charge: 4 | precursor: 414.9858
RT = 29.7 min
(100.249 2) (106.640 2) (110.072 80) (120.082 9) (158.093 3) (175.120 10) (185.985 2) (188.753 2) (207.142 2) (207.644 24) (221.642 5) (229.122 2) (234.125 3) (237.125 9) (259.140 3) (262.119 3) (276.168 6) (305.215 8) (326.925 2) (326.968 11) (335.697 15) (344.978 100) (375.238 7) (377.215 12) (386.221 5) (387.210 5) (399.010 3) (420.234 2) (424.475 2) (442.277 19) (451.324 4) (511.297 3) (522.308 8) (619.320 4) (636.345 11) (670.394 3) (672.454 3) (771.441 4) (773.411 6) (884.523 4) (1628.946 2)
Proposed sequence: [TMTpro]-HLDTLHNFVTR
Reliability: 0.99
PTMs: a TMTpro tag on the N-terminus
Chemical formula: C68[13C]7H118N20[15N]2O20
Calculated mass: 1655.9068 Da
Precursor error: +4.4 ppm
Cleavages seen: 9 of 10
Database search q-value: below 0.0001
Source protein: Dystonin (Dst, Q91ZU6)
Taxon: Mus musculus
Order not shown by the fragments: L2-D3
Assignments: 110.072 [Imm-H]; 120.082 [Imm-F]; 158.093 [y1-NH3]; 175.120 [y1]; 221.642 [b1++]; 229.122 [internal LD]; 234.125 [internal NF-CO]; 259.140 [y2-NH3]; 262.119 [internal NF]; 276.168 [y2]; 305.215 [intact tag]; 335.697 [b3++]; 375.238 [y3]; 377.215 [b4-H2O++]; 386.221 [b4++]; 387.210 [y6++]; 442.277 [b1]; 511.297 [b6++]; 522.308 [y4]; 619.320 [y5-NH3]; 636.345 [y5]; 670.394 [b3]; 771.441 [b4]; 773.411 [y6]; 884.523 [b5]

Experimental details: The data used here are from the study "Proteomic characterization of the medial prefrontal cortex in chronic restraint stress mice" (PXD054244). Taxon: Mus musculus. Sample details: material: medial prefrontal cortex. The digesting enzyme was trypsin. MS used: Orbitrap Fusion Lumos.